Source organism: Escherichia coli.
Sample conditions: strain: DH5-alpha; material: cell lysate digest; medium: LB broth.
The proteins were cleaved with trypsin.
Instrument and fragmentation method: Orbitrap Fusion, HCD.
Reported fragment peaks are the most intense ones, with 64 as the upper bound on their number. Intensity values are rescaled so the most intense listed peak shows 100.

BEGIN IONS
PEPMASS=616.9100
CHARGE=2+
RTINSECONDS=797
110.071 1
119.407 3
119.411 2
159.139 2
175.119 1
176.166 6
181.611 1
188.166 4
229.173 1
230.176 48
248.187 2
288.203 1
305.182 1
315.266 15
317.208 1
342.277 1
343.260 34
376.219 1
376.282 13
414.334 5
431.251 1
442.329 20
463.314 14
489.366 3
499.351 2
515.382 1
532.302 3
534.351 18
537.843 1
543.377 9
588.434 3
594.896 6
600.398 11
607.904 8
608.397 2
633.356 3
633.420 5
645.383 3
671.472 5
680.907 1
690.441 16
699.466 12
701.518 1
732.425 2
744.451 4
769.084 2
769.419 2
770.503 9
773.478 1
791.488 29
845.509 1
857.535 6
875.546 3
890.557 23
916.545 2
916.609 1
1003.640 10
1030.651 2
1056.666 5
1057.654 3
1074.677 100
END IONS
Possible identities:
* [+229.1629]-LVTGVASK[+229.1629] (almost certain)
PTMs: a TMT 6/10/11-plex tag on the N-terminus and a TMT 6/10/11-plex tag on K8
Calculated mass: 1231.7906 Da
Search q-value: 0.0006
Protein: Enoyl-[acyl-carrier-protein] reductase [NADH] FabI (fabI, P0AEK5)
Protein positions: 10-17
Observed mass: 1231.805 Da
Order not fixed by the main ion series: none
Peaks accounted for:
m/z 343.260: b1
m/z 791.488: y6
m/z 890.557: y7
m/z 442.329: b2
m/z 534.351: y3
m/z 690.441: y5
m/z 315.266: a1
m/z 463.314: y2
m/z 376.282: y1
m/z 699.466: b5
m/z 600.398: b4
m/z 543.377: b3
m/z 770.503: b6
m/z 607.904: precursor-H2O++
m/z 857.535: b7
m/z 414.334: a2
m/z 671.472: a5
m/z 633.420: y4
m/z 608.397: precursor-NH3++
m/z 773.478: y6-H2O
m/z 317.208: y4++
m/z 515.382: a3